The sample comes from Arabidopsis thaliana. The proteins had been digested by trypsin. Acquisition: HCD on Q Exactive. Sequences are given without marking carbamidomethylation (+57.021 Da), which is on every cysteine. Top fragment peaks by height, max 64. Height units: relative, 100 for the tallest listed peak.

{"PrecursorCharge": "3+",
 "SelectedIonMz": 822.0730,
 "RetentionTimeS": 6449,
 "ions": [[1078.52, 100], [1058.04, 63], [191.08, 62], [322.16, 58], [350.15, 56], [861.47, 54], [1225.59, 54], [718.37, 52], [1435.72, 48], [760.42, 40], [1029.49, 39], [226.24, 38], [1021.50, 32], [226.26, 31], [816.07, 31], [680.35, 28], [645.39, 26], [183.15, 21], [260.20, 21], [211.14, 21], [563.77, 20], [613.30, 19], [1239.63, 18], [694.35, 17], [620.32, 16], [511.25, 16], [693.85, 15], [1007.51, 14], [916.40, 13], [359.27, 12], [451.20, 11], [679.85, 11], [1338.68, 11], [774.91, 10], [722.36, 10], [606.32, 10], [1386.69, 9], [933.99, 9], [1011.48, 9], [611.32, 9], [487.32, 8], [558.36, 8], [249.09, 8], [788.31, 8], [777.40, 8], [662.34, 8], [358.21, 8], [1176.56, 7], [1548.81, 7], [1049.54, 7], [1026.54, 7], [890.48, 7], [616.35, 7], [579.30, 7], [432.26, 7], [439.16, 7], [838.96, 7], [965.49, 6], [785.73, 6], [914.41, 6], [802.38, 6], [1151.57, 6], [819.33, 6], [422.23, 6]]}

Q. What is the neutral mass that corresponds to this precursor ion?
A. It comes to 2463.197 Da, via (m/z − 1.00728) × 3.

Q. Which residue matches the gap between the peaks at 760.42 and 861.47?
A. gap=101.05; residue=threonine (T); residue mass=101.05

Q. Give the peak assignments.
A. 260.20 [y2]; 359.27 [y3]; 487.32 [y4]; 558.36 [y5]; 645.39 [y6]; 760.42 [y7]; 861.47 [y8]; 1021.50 [y9]; 511.25 [y9^2]; 1078.52 [y10]; 1225.59 [y11]; 613.30 [y11^2]; 1338.68 [y12]; 1435.72 [y13]; 718.37 [y13^2]; 1548.81 [y14]; 774.91 [y14^2]; 838.96 [y15^2]; 933.99 [y16^2]; 1007.51 [y17^2]; 1058.04 [y18^2]; 350.15 [b2]; 451.20 [b3]; 788.31 [b5]; 916.40 [b6]; 1029.49 [b7]; 563.77 [b8^2]; 1239.63 [b9]; 620.32 [b9^2]; 1386.69 [b10]; 693.85 [b10^2]; 722.36 [b11^2]; 802.38 [b12^2]; 422.23 [y8-18^2]; 965.49 [b7-64]; 1011.48 [b7-18]; 322.16 [a2]; 816.07 [parent-18^3]; 183.15 [internal-LP-28]; 211.14 [internal-LP]; 249.09 [internal-TM[+15.9949]]; 358.21 [internal-PLF]; 432.26 [internal-W[+3.9949]KL]; 439.16 [internal-TM[+15.9949]W[+3.9949]]; 579.30 [internal-M[+15.9949]W[+3.9949]KL]; 694.35 [b10^2 isotope]

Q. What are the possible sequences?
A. YWTM[+15.9949]W[+3.9949]KLPLFGCTDSAQVLK
P(correct): 0.90
Alternative assignments: none found

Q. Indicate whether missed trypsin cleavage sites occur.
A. 1, after K6.

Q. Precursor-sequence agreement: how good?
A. Theory gives m/z 822.0728; the error is then +0.2 ppm.

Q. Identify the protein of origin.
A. Ribulose bisphosphate carboxylase small subunit 2B, chloroplastic (RBCS-2B, P10797), residues 121 to 140 (other genes whose proteins hold it: 5).